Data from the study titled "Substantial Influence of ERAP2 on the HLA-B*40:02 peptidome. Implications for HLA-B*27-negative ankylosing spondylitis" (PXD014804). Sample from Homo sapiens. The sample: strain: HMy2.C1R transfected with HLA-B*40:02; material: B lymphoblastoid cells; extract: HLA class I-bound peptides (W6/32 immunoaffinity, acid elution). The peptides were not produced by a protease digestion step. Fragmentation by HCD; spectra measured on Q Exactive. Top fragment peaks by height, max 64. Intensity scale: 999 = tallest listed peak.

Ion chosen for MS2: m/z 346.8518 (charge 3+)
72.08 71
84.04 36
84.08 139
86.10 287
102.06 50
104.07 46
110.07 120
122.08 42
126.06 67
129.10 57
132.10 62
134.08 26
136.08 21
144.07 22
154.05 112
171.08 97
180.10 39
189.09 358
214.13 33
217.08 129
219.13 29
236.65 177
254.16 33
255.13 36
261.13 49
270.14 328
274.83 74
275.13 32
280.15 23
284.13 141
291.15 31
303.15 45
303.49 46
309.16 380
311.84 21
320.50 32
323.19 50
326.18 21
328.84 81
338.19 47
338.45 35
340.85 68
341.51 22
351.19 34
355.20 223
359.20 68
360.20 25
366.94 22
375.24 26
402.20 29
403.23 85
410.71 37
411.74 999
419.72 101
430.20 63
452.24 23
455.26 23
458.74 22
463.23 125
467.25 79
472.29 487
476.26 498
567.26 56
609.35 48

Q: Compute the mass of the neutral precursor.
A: The expression (m/z − 1.00728) × 3 evaluates to 1037.534 Da.

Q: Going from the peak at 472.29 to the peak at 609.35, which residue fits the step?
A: A gap of 137.06 fits histidine (H), residue mass 137.06.

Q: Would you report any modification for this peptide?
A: Modifications to report: none.

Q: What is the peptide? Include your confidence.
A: SEGRHPRSL [99%]

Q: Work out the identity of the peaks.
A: 84.04 is immonium E-H2O | 86.10 is immonium L/I | 102.06 is immonium E | 110.07 is immonium H | 132.10 is y1+ | 189.09 is a2+ | 214.13 is int. GR | 217.08 is b2+ | 219.13 is y2+ | 236.65 is y4++ | 254.16 is int. PR | 274.83 is y7+++ | 275.13 is b5-H2O++ | 284.13 is b5++ | 340.85 is precursor-H2O+++ | 351.19 is int. GRH | 375.24 is y3+ | 402.20 is b7-NH3++ | 403.23 is y7-NH3++ | 410.71 is b7++ | 411.74 is y7++ | 430.20 is b4+ | 455.26 is y4-NH3+ | 467.25 is y8-H2O++ | 472.29 is y4+ | 476.26 is y8++ | 567.26 is b5+ | 609.35 is y5+